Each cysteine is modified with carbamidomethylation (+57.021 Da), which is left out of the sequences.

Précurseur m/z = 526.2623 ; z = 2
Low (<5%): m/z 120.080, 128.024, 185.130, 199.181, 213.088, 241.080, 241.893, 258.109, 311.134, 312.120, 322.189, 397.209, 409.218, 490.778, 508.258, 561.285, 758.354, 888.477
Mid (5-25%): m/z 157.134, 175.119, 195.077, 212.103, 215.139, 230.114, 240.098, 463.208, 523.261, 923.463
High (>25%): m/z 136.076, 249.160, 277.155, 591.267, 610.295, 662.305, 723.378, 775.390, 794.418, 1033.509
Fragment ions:
ion	m/z
y1 +R	175.119
y2 +F	322.189
y3 +S	409.218
y4 +N	523.261
y5 +S	610.295
y6 +L	723.378
y7 +A	794.418
y8 +E	923.463
b2 +QE	258.109
b2-18	240.098
b2-17	241.080
b3-18	311.134
b3-17	312.120
a2	230.114
Imm-F	120.080
Rank 1: QEALSNSFR
Posterior probability: 0.99
Precursor error: +0.6 ppm | Explained intensity: 35% | Backbone bonds with an ion: 8 of 8 | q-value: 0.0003 | Residues the ladder does not order: none

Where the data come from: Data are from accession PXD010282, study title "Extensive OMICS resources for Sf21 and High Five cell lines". The study's record names Spodoptera frugiperda and Trichoplusia ni. Conditions of this sample: strain: High Five; material: cells; extract: tryptic peptides, high pH reversed-phase prefractionated; method: MaxQuant Andromeda peak list, HCD FTMS. Enzyme: trypsin. Note that fragments of known charge are reported as if singly charged.